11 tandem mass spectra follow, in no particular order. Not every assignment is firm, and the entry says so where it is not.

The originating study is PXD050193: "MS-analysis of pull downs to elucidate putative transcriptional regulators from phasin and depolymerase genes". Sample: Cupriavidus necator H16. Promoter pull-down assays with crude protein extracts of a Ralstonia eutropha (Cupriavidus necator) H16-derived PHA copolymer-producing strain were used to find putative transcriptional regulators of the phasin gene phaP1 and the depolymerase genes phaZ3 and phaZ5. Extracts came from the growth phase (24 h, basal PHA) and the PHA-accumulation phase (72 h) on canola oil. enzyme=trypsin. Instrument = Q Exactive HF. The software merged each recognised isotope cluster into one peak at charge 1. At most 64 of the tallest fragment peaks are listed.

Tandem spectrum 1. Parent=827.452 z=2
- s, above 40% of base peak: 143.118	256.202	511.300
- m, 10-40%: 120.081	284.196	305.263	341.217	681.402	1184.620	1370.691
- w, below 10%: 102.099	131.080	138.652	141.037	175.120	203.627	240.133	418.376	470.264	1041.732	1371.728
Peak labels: 175.120 y1, 511.300 y5, 681.402 y7, 1184.620 y11, 1370.691 y13, 284.196 b2, 341.217 b3, 470.264 b4, 143.118 a1, 256.202 a2, 240.133 internal PAA, 120.081 immonium F
Proposed sequence: [+57.0215]-LLGEFNLEGIPPAAR, probability 35%; none of these, probability 65%

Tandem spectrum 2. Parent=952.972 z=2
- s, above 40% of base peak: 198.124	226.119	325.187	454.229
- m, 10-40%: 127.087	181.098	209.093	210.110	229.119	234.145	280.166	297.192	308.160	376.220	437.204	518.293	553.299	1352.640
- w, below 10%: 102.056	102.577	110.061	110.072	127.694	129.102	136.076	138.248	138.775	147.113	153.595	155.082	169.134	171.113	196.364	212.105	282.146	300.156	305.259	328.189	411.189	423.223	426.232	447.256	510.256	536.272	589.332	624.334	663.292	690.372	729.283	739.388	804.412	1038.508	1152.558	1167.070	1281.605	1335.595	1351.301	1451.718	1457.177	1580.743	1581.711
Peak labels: 147.113 y1, 234.145 y2, 376.220 y4, 447.256 y5, 518.293 y6, 589.332 y7, 690.372 y8, 804.412 y9, 1038.508 y11, 1152.558 y12, 1281.605 y13, 1352.640 y14, 1451.718 y15, 1580.743 y16, 155.082 b1, 226.119 b2, 325.187 b3, 454.229 b4, 553.299 b5, 624.334 b6, 129.102 y1-H2O, 209.093 b2-NH3, 308.160 b3-NH3, 437.204 b4-NH3, 536.272 b5-NH3, 127.087 a1, 198.124 a2, 297.192 a3, 426.232 a4, 171.113 internal AV, 229.119 internal VE, 282.146 internal AVE-H2O, 300.156 internal AVE, 328.189 internal VEV, 102.056 immonium E
Proposed sequence: [+26.0157]-QAVEVAENSFNTAAAAASK, probability 90%
Monoisotopic mass: 1903.9276 Da; Bond coverage: 16 of 18

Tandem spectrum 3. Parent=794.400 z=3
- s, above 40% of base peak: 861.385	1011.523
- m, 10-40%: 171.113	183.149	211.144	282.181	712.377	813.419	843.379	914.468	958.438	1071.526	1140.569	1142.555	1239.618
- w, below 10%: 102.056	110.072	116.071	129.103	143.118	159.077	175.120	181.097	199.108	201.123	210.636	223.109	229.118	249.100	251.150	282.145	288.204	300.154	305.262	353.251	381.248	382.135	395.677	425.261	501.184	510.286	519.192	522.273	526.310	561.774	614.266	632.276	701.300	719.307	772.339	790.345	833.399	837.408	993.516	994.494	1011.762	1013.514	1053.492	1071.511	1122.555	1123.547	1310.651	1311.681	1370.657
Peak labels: 175.120 y1, 288.204 y2, 425.261 y3, 526.310 y4, 712.377 y6, 813.419 y7, 914.468 y8, 1011.523 y9, 1140.569 y10, 1239.618 y11, 1310.651 y12, 382.135 b3, 519.192 b4, 632.276 b5, 719.307 b6, 790.345 b7, 395.677 b7^2, 861.385 b8, 958.438 b9, 1071.526 b10, 1142.555 b11, 1370.657 b13, 993.516 y9-H2O, 994.494 y9-NH3, 1122.555 y10-H2O, 1123.547 y10-NH3, 561.774 y10-H2O^2, 249.100 b2-H2O, 501.184 b4-H2O, 614.266 b5-H2O, 701.300 b6-H2O, 772.339 b7-H2O, 843.379 b8-H2O, 102.056 a1, 143.118 internal AV-CO, 159.077 internal SA, 171.113 internal AV, 181.097 internal PT-H2O, 183.149 internal PL-CO, 199.108 internal PT, 201.123 internal LS, 211.144 internal PL, 229.118 internal VE, 251.150 internal HL, 282.145 internal AVE-H2O, 282.181 internal APL, 300.154 internal AVE, 381.248 internal PLAV, 110.072 immonium H
Proposed sequence: [+42.0106]-SHDHLSAAPLAVEPTTGETHLR, probability 90%
Monoisotopic mass: 2380.1771 Da; Bond coverage: 18 of 21

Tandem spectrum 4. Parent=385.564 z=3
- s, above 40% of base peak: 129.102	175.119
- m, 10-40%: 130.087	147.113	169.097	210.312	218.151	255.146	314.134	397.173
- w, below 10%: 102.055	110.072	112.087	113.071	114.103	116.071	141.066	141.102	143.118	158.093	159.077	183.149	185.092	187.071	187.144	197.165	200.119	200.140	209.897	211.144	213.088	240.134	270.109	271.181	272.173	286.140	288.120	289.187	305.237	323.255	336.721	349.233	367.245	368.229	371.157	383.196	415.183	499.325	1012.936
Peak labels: 147.113 y1, 218.151 y2, 289.187 y3, 499.325 y5, 185.092 b2, 314.134 b3, 415.183 b4, 129.102 y1-H2O, 130.087 y1-NH3, 200.140 y2-H2O, 368.229 y4-H2O, 397.173 b4-H2O, 286.140 a3, 240.134 internal PAA, 270.109 internal GET-H2O, 288.120 internal GET, 102.055 immonium E
Proposed sequence: [+26.0157]-TGETIKIPAAK, probability 70%; none of these, probability 30%

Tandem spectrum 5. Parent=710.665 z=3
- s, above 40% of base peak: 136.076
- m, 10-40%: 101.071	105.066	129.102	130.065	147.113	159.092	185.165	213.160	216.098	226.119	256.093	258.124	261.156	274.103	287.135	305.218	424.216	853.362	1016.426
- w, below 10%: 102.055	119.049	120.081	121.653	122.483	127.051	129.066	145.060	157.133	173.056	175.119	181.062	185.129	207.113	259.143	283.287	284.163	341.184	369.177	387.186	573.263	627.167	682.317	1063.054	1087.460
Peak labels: 147.113 y1, 261.156 y2, 424.216 y3, 853.362 y8, 1016.426 y9, 1087.460 y10, 173.056 b2, 274.103 b3, 387.186 b4, 573.263 b5, 129.102 y1-H2O, 256.093 b3-H2O, 369.177 b4-H2O, 145.060 a2, 129.066 internal GA, 157.133 internal AI-CO, 185.129 internal AI, 216.098 internal SQ, 258.124 internal WA, 287.135 internal SQA, 101.071 immonium Q, 102.055 immonium E, 136.076 immonium Y, 159.092 immonium W
Proposed sequence: GDTLWAISQAAYGN[+0.9840]GAEYNK, probability 90%
Monoisotopic mass: 2128.9702 Da; Bond coverage: 10 of 19

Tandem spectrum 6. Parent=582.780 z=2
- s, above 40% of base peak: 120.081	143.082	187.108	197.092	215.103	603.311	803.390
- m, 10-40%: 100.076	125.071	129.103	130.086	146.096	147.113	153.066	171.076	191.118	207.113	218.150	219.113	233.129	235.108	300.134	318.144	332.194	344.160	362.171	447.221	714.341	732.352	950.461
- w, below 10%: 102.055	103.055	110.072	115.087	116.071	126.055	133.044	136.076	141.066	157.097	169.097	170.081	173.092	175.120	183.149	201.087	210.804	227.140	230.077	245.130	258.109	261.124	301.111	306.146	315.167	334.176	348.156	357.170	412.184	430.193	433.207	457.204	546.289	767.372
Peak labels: 147.113 y1, 218.150 y2, 332.194 y3, 447.221 y4, 546.289 y5, 603.311 y6, 732.352 y7, 803.390 y8, 950.461 y9, 215.103 b2, 362.171 b3, 433.207 b4, 129.103 y1-H2O, 130.086 y1-NH3, 315.167 y3-NH3, 430.193 y4-NH3, 714.341 y7-H2O, 197.092 b2-H2O, 344.160 b3-H2O, 100.076 a1, 187.108 a2, 334.176 a3, 157.097 internal GV, 173.092 internal AE-CO, 191.118 internal FA-CO, 201.087 internal AE, 207.113 internal SF-CO, 219.113 internal FA, 230.077 internal DN, 235.108 internal SF, 258.109 internal AEG, 306.146 internal SFA, 348.156 internal FAE, 102.055 immonium E, 120.081 immonium F
Proposed sequence: [+26.0157]-TSFAEGVDNAK, probability 85%; none of these, probability 15%
Monoisotopic mass: 1163.5459 Da; Bond coverage: 9 of 10

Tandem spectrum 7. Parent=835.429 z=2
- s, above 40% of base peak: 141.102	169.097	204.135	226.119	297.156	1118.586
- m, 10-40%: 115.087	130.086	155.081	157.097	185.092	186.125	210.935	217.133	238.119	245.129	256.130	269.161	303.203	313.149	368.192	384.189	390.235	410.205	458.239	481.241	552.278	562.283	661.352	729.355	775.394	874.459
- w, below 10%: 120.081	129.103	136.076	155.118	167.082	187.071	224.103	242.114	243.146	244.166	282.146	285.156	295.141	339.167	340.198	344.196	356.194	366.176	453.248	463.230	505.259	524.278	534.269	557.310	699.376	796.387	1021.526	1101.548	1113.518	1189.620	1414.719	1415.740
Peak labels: no ion series assigned
Proposed sequence: no reliable match

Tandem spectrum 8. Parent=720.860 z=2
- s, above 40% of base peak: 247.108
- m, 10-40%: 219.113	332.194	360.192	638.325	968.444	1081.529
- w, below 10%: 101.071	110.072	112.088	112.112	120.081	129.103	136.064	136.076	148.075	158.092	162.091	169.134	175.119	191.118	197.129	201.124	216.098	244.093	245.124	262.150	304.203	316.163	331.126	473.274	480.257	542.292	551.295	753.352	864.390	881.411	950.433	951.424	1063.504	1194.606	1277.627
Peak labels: 175.119 y1, 262.150 y2, 480.257 y4, 551.295 y5, 638.325 y6, 753.352 y7, 881.411 y8, 968.444 y9, 1081.529 y10, 1194.606 y11, 247.108 b2, 360.192 b3, 473.274 b4, 158.092 y1-NH3, 245.124 y2-NH3, 316.163 y3-NH3, 864.390 y8-NH3, 950.433 y9-H2O, 951.424 y9-NH3, 542.292 b5-H2O, 162.091 a1, 219.113 a2, 332.194 a3, 201.124 internal LS, 216.098 internal SQ, 244.093 internal QD, 331.126 internal SQD, 101.071 immonium Q, 112.088 immonium R-NH3, 120.081 immonium F, 136.076 immonium Y
Proposed sequence: [+26.0157]-YGILSQDSAFASR, probability 85%; none of these, probability 15%
Monoisotopic mass: 1439.7045 Da; Bond coverage: 10 of 12

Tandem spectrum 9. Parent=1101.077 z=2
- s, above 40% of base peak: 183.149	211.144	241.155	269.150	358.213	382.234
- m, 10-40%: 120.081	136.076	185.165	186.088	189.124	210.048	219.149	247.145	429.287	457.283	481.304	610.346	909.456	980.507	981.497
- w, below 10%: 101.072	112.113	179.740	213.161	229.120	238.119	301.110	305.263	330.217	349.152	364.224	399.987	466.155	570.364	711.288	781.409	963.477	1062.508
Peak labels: 189.124 y2, 269.150 b2, 382.234 b3, 481.304 b4, 610.346 b5, 781.409 b7, 980.507 b9, 364.224 b3-H2O, 963.477 b9-NH3, 241.155 a2, 183.149 internal PL-CO, 185.165 internal LV-CO, 186.088 internal GQ, 211.144 internal PL, 213.161 internal LV, 219.149 internal FV-CO, 229.120 internal VE, 247.145 internal FV, 349.152 internal YGQ, 358.213 internal PLF, 457.283 internal PLFV, 570.364 internal PLFVI, 101.072 immonium Q, 120.081 immonium F, 136.076 immonium Y
Proposed sequence: [+26.0157]-EILVENGQAVEYGQPLFVIG, probability 40%; none of these, probability 60%

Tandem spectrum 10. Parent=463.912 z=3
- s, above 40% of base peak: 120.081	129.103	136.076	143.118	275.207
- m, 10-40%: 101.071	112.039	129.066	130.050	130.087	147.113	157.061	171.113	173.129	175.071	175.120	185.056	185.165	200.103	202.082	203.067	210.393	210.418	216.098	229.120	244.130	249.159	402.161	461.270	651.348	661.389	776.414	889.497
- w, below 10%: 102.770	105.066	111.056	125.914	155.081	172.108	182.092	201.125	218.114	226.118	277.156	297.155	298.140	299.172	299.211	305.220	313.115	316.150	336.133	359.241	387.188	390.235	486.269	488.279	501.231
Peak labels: 147.113 y1, 275.207 y2, 390.235 y3, 461.270 y4, 661.389 y6, 776.414 y7, 889.497 y8, 203.067 b2, 402.161 b4, 501.231 b5, 129.103 y1-H2O, 130.087 y1-NH3, 486.269 y9-NH3^2, 185.056 b2-H2O, 313.115 b3-H2O, 175.071 a2, 298.140 internal IDS-H2O, 299.172 internal QAV, 316.150 internal IDS, 387.188 internal DSIA, 101.071 immonium Q
Proposed sequence: N[+0.9840]SQAVIDSIADKK, probability 85%; NSQ[+0.9840]AVIDSIADKK, probability 15%
These differ only in where the modification sits.
Monoisotopic mass: 1388.7147 Da; Bond coverage: 9 of 12

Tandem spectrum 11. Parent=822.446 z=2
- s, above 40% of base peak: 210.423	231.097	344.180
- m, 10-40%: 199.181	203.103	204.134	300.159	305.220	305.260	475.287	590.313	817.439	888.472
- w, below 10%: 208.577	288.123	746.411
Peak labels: no ion series assigned
Proposed sequence: unassigned